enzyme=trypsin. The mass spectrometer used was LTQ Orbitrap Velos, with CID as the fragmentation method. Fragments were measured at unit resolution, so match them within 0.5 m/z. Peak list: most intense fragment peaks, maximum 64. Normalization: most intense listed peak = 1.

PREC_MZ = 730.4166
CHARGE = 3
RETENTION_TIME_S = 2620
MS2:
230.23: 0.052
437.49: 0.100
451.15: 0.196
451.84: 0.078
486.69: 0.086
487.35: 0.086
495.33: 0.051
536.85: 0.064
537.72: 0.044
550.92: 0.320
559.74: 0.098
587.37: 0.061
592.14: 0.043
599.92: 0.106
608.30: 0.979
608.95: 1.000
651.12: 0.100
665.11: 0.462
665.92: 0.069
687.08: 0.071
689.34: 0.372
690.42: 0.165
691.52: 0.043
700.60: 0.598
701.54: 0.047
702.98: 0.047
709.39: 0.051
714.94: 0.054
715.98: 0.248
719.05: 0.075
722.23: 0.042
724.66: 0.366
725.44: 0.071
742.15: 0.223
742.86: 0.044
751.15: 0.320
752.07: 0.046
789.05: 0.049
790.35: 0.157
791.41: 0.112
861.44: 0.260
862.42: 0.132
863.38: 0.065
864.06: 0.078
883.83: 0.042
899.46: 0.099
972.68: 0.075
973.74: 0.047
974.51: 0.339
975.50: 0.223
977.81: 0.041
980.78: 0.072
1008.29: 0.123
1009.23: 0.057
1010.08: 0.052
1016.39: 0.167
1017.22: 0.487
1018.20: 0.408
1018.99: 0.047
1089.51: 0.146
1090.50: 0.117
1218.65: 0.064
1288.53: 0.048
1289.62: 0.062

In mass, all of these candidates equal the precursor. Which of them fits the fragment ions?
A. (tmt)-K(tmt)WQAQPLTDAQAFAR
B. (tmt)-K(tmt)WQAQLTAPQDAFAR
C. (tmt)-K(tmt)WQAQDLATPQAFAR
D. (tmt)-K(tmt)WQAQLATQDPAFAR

C ((tmt)-K(tmt)WQAQDLATPQAFAR). Looking at matched b and y ions, we get 12 for A, 12 for B, 21 for C and 11 for D.

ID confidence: firm, 99%
Marked peaks:
  451.15 b3++
  486.69 b4++
  550.92 b5++
  587.37 b1+
  608.30 b6++
  665.11 b7++
  689.34 y6+
  690.42 y6+ isotope
  700.60 b8++
  724.66 prec-H2O+++
  742.15 b9-H2O++
  751.15 b9++
  790.35 y7+
  861.44 y8+
  862.42 y8+ isotope
  899.46 b12++
  974.51 y9+
  975.50 y9+ isotope
  1008.29 b14++
  1089.51 y10+
  1090.50 y10+ isotope
  1288.53 y12+